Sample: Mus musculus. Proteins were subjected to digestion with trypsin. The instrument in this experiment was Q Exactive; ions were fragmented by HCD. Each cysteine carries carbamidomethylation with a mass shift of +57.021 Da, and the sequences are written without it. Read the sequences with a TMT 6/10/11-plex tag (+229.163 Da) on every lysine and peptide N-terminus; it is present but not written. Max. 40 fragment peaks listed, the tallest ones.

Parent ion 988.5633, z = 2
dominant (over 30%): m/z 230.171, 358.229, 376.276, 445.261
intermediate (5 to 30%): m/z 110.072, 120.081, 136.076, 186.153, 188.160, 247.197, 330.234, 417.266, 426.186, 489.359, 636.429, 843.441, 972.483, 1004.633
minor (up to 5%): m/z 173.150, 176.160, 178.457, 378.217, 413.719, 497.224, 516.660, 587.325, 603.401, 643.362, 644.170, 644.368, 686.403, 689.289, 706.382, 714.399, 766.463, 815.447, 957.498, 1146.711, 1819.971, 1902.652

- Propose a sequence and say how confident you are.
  {"QSPTAEEPTGIFLK": "99%"}

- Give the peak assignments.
  120.08 → immonium F
230.17 → tag ion
330.23 → a1
358.23 → b1
376.28 → y1
417.27 → a2
445.26 → b2
489.36 → y2
636.43 → y3
643.36 → b4
686.40 → a5
714.40 → b5
815.45 → a6
843.44 → b6
972.48 → b7
1004.63 → y7